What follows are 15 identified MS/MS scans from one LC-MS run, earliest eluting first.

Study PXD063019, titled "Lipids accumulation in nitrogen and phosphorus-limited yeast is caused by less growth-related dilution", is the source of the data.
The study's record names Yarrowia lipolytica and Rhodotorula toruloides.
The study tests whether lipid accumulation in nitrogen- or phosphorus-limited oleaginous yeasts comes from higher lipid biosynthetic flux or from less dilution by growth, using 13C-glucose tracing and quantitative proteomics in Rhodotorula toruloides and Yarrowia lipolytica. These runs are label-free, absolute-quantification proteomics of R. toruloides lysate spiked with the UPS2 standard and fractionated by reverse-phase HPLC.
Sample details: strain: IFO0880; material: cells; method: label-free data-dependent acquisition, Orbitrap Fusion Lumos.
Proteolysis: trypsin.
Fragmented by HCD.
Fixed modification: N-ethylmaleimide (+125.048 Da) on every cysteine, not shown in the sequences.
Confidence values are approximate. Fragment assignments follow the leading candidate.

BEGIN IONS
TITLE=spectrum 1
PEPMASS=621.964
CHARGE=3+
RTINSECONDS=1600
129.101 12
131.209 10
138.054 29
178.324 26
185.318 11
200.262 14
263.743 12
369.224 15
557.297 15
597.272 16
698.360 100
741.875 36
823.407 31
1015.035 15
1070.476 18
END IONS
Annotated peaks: 698.360 (y15++), 741.875 (y16++), 823.407 (y17++), 369.224 (y3), 557.297 (y11++)
Possible identities:
1) AM[Oxidation]YSPGGAYGGQPGGKPPR (highly likely, 90%)
Modifications: oxidation on M2
Explained intensity: 54%

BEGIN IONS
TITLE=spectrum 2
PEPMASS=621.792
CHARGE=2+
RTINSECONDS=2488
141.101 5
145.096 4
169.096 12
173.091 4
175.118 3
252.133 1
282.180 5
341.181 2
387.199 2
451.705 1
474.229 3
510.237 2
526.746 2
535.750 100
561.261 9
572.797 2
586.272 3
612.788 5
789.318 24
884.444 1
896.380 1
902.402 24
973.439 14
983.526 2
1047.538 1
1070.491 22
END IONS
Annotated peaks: 535.750 (y9++), 789.318 (y6), 902.402 (y7), 1070.491 (y9), 973.439 (y8), 169.096 (internal-PA), 561.261 (y5), 282.180 (internal-PAL), 141.101 (internal-PA-CO), 612.788 (precursor-H2O++), 145.096 (a2), 173.091 (b2), 175.118 (y1), 586.272 (y10++), 474.229 (y4), 387.199 (y3), 341.181 (b4), 526.746 (y9-H2O++), 510.237 (internal-PALC), 252.133 (b3-H2O), 451.705 (y7++)
Possible identities:
1) ATPALCSSPDR (almost certain, 99%)
Modifications: only the fixed ones
Explained intensity: 97%

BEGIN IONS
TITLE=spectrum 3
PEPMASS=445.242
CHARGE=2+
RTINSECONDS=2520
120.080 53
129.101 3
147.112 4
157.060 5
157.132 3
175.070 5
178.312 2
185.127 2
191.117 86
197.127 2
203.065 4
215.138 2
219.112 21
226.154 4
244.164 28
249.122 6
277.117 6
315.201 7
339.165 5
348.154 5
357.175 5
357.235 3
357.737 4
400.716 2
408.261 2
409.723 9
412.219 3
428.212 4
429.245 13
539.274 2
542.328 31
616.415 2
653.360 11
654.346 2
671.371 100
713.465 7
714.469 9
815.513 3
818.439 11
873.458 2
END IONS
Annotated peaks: 671.371 (y6), 191.117 (a2), 120.080 (immonium F), 542.328 (y5), 244.164 (y2), 219.112 (b2), 429.245 (y4), 653.360 (y6-H2O), 818.439 (y7), 409.723 (y7++), 315.201 (y3), 277.117 (internal-FE), 249.122 (internal-FE-CO), 357.175 (internal-EIN), 339.165 (internal-EIN-H2O), 348.154 (b3), 428.212 (internal-EINA), 147.112 (y1), 226.154 (y2-H2O), 129.101 (y1-H2O), 412.219 (y4-NH3), 654.346 (y6-NH3), 400.716 (y7-H2O++)
Possible identities:
1) AFEINAPK (almost certain, 99%)
Modifications: none
Explained intensity: 88%

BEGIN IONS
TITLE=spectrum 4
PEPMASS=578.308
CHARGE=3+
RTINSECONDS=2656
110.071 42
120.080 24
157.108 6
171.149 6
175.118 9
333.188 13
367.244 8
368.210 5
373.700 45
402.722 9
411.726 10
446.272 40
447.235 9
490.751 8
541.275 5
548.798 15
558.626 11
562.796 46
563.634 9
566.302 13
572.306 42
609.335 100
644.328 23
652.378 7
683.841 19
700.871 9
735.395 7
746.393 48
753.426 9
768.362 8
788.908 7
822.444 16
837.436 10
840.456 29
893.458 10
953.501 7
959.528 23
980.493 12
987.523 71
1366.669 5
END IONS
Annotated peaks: 609.335 (y5), 987.523 (b9), 746.393 (y6), 562.796 (b10++), 373.700 (y6++), 110.071 (immonium H), 572.306 (precursor-H2O+++), 446.272 (y4), 840.456 (b8), 120.080 (immonium F), 959.528 (a9), 644.328 (b11++), 683.841 (y12++), 822.444 (b8-H2O), 333.188 (y3), 980.493 (y8), 411.726 (b8-H2O++), 893.458 (y7), 700.871 (b12++), 753.426 (b7), 175.118 (y1), 447.235 (y7++), 367.244 (b3), 490.751 (y8++), 788.908 (y14++), 652.378 (b6), 157.108 (y1-H2O), 368.210 (b7-H2O++), 1366.669 (y12), 541.275 (y9++)
Possible identities:
1) RPIPSTTSFHYLSAR (almost certain, 99%)
Modifications: none
Explained intensity: 88%

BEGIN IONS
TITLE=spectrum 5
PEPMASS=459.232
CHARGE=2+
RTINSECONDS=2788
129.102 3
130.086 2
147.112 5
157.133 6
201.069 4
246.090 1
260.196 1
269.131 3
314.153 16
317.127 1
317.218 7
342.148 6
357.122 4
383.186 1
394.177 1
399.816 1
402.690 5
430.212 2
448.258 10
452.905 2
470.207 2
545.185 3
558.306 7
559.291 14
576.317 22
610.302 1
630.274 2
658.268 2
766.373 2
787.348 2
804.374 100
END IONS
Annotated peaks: 804.374 (y6), 576.317 (y5), 314.153 (a2), 559.291 (y5-NH3), 448.258 (y4), 317.218 (y3), 342.148 (b2), 147.112 (y1), 402.690 (y6++), 357.122 (internal-CQ), 545.185 (internal-CQMG), 129.102 (y1-H2O), 658.268 (b5), 130.086 (y1-NH3), 787.348 (y6-NH3), 630.274 (a5), 430.212 (internal-QMGL), 470.207 (b3), 394.177 (y6-NH3++), 260.196 (y2), 317.127 (internal-QMG)
Possible identities:
1) ICQMGLK (almost certain, 99%)
Modifications: only the fixed ones
Explained intensity: 88%

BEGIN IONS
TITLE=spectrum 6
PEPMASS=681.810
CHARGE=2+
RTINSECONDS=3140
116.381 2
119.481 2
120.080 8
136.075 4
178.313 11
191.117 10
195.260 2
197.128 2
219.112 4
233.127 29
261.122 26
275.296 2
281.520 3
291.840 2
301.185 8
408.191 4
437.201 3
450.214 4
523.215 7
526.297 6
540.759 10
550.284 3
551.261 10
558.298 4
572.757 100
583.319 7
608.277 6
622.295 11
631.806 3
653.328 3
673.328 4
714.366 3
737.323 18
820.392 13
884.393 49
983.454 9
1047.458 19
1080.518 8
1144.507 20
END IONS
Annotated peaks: 572.757 (y9++), 884.393 (y7), 233.127 (internal-PY-CO), 261.122 (internal-PY), 1144.507 (y9), 1047.458 (y8), 737.323 (y6), 820.392 (y7-CH4SO), 622.295 (y5), 540.759 (y9-CH4SO++), 191.117 (a2), 551.261 (y4), 983.454 (y8-CH4SO), 120.080 (immonium F), 523.215 (internal-PYFD), 608.277 (y10++), 673.328 (y6-CH4SO), 219.112 (b2), 408.191 (internal-PYF), 558.298 (y5-CH4SO), 450.214 (y3), 136.075 (immonium Y)
Possible identities:
1) FAPYFDATM[Oxidation]QR (almost certain, 99%)
Modifications: oxidation on M9
Explained intensity: 84%

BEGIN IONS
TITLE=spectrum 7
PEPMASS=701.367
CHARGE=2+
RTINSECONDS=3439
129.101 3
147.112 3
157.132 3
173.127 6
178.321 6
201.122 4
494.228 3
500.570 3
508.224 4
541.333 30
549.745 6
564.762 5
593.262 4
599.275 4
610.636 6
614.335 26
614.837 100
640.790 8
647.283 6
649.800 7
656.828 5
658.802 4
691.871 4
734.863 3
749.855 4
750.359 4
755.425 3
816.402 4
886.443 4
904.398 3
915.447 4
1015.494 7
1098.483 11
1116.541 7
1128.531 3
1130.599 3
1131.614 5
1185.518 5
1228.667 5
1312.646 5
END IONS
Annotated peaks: 541.333 (y5), 1015.494 (y9), 1116.541 (y10), 1312.646 (y12-H2O), 656.828 (y12-H2O++), 147.112 (y1), 755.425 (y7), 157.132 (a2), 129.101 (y1-H2O)
Possible identities:
1) ALTTEMVDPPLSK (highly likely, 90%)
Modifications: none
Explained intensity: 20%

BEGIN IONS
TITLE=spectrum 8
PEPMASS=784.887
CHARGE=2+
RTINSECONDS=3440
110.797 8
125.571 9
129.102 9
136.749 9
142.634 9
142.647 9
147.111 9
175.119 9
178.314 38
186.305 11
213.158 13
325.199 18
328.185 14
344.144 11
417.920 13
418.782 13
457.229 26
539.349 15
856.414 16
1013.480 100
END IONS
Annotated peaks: 1013.480 (y8), 457.229 (b4), 328.185 (b3), 213.158 (b2), 344.144 (internal-DEV), 175.119 (y1)
Possible identities:
1) VLDEVPHDNLFDR (highly likely, 90%)
Modifications: none
Explained intensity: 49%

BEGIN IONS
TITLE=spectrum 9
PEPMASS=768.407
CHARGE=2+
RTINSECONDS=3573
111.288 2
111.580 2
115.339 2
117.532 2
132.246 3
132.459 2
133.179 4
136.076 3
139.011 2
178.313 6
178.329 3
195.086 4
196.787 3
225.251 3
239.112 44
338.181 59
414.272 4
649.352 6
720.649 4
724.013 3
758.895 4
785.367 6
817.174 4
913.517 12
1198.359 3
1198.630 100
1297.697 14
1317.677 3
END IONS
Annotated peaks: 1198.630 (y12), 338.181 (b3), 239.112 (b2), 1297.697 (y13), 913.517 (y9), 649.352 (y13++), 414.272 (y4)
Possible identities:
1) THVPGMPASMLPVAK (highly likely, 90%)
Modifications: none
Explained intensity: 78%

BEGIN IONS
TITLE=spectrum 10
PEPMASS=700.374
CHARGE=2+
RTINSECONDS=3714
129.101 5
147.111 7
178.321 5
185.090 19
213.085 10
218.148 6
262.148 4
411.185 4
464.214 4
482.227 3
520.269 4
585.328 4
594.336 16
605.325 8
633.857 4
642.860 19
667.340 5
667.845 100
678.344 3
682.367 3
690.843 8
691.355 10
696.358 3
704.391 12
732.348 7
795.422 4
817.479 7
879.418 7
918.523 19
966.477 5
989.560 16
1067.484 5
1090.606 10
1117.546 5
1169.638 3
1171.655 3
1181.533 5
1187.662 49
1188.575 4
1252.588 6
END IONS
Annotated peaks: 1187.662 (y11), 185.090 (a2), 918.523 (y8), 642.860 (y12++), 594.336 (y11++), 989.560 (y9), 704.391 (y6), 213.085 (b2), 1090.606 (y10), 605.325 (y5), 817.479 (y7), 464.214 (b5-H2O), 585.328 (y11-H2O++), 795.422 (b8), 262.148 (y2), 633.857 (y12-H2O++), 411.185 (b4), 1169.638 (y11-H2O), 678.344 (b7-H2O), 696.358 (b7), 482.227 (b5)
Possible identities:
1) DPPTATLVTLESR (almost certain, 99%)
Modifications: none
Explained intensity: 52%

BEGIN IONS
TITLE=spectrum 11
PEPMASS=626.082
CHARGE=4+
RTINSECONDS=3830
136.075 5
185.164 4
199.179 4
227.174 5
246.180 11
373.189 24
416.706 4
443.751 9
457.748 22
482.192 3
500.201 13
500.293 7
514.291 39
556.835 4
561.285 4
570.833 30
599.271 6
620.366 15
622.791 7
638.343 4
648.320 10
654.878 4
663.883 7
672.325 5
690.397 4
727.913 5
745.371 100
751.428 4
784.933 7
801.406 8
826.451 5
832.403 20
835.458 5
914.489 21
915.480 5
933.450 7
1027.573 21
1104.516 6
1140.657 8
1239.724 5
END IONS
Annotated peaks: 745.371 (y7), 514.291 (b9++), 570.833 (b10++), 373.189 (y7++), 457.748 (b8++), 1027.573 (b9), 914.489 (b8), 832.403 (y8), 620.366 (b11++), 500.201 (internal-PSAED), 246.180 (y2), 648.320 (y6), 801.406 (b7), 1140.657 (b10), 933.450 (y9), 622.791 (y13-H2O++), 784.933 (b15++), 663.883 (b12++), 1104.516 (y11), 727.913 (b14++), 835.458 (b16++), 1239.724 (b11), 826.451 (b16-H2O++), 672.325 (y14-H2O++), 227.174 (internal-LL), 136.075 (immonium Y), 690.397 (b13-H2O++), 561.285 (y5), 638.343 (b6), 654.878 (b12-H2O++), 416.706 (y8++), 199.179 (internal-LL-CO)
Possible identities:
1) MKHVAAYLLLVSAGNTSPSAEDVK (almost certain, 99%)
Modifications: none
Explained intensity: 91%

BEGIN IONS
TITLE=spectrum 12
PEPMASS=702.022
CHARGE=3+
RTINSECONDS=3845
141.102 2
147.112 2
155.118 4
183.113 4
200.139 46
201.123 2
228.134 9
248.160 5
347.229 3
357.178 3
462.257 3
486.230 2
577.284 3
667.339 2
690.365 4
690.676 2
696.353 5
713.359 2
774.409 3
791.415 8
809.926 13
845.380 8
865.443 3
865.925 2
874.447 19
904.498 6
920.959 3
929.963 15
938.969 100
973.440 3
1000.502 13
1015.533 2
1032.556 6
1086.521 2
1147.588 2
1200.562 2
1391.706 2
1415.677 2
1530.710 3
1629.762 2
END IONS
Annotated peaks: 938.969 (y16++), 200.139 (a2), 874.447 (y15++), 929.963 (y16-H2O++), 809.926 (y14++), 228.134 (b2), 791.415 (y7), 1032.556 (y9), 904.498 (y8), 248.160 (y2), 696.353 (y12++), 690.365 (y6), 183.113 (internal-VT-H2O), 577.284 (y5), 462.257 (y4), 774.409 (y13++), 865.443 (y15-H2O++), 357.178 (b3), 347.229 (y3), 1200.562 (b10), 201.123 (internal-VT), 865.925 (y15-NH3++), 147.112 (y1), 713.359 (b6), 1015.533 (y9-NH3), 1391.706 (y12), 1147.588 (y10), 486.230 (internal-EEAR)
Possible identities:
1) NIEEARPFDQLTIDDVTK (almost certain, 99%)
Modifications: none
Explained intensity: 86%

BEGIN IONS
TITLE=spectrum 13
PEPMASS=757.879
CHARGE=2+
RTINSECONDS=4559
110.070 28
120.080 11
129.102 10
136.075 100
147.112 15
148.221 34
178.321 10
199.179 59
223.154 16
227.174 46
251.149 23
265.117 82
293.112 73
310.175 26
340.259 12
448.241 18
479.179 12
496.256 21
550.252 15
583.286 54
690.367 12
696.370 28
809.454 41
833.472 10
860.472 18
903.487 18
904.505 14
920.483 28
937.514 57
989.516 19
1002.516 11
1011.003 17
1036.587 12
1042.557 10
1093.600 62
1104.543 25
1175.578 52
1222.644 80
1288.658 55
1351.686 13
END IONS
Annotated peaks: 136.075 (immonium Y), 265.117 (a2), 1222.644 (y10), 293.112 (b2), 1093.600 (y9), 199.179 (internal-LL-CO), 937.514 (y7), 583.286 (y4), 227.174 (internal-LL), 809.454 (y6), 920.483 (y7-NH3), 696.370 (y5), 310.175 (y2), 496.256 (y3), 147.112 (y1), 1351.686 (y11), 1036.587 (y8), 479.179 (b4), 129.102 (y1-H2O)
Possible identities:
1) YEEGVQLLSWYK (almost certain, 99%)
Modifications: none
Explained intensity: 66%

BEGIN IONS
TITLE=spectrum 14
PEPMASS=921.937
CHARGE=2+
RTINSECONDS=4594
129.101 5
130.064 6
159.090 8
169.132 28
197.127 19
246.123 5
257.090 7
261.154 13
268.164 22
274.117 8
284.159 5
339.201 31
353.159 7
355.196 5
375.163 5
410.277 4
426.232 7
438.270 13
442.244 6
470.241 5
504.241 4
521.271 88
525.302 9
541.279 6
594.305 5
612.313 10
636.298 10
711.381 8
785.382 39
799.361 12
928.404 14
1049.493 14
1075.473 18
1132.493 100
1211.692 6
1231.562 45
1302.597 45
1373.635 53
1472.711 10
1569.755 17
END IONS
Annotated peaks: 1132.493 (y9), 521.271 (y4), 1373.635 (y12), 1231.562 (y10), 1302.597 (y11), 785.382 (y14++), 339.201 (internal-PVAA), 169.132 (internal-PV-CO), 268.164 (internal-PVA), 197.127 (internal-PV), 1075.473 (y8), 1569.755 (y14), 928.404 (y7), 438.270 (internal-PVAAV), 261.154 (y2), 799.361 (y6), 612.313 (b6), 636.298 (y5), 1472.711 (y13), 711.381 (b7), 274.117 (b2), 159.090 (immonium W), 353.159 (b3-H2O), 541.279 (b5), 442.244 (a4), 355.196 (internal-SPVA), 246.123 (a2), 594.305 (b6-H2O), 284.159 (internal-SPV), 375.163 (internal-PYN), 129.101 (y1-H2O), 470.241 (b4), 504.241 (y4-NH3)
Possible identities:
1) WSPVAAVGFEYDPYNK (almost certain, 99%)
Modifications: none
Explained intensity: 93%

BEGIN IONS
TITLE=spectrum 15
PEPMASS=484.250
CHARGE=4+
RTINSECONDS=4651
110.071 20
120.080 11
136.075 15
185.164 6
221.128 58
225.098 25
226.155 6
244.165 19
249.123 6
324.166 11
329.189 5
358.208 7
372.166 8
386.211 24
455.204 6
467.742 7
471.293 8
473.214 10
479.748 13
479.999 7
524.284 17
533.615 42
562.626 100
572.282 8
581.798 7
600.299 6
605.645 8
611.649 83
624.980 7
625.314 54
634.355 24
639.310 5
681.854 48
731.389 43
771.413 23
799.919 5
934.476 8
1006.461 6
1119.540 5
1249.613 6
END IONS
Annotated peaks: 562.626 (y14+++), 611.649 (y15+++), 221.128 (a2), 625.314 (y10++), 681.854 (y11++), 731.389 (y12++), 533.615 (y13+++), 225.098 (internal-SH), 634.355 (y5), 386.211 (y6++), 771.413 (y6), 110.071 (immonium H), 244.165 (y2), 524.284 (y8++), 136.075 (immonium Y), 479.748 (precursor-H2O++++), 120.080 (immonium F), 324.166 (internal-SHV), 473.214 (b4), 572.282 (b5), 934.476 (y7), 372.166 (internal-FSH), 471.293 (y4), 581.798 (y9++), 467.742 (y7++), 358.208 (y3), 479.999 (precursor-H2O++++ 13C), 455.204 (b4-H2O), 1249.613 (y10), 249.123 (b2), 226.155 (y2-H2O), 799.919 (y13++)
Possible identities:
1) TFSHVISDLYHYINPK (almost certain, 99%)
Modifications: none
Explained intensity: 94%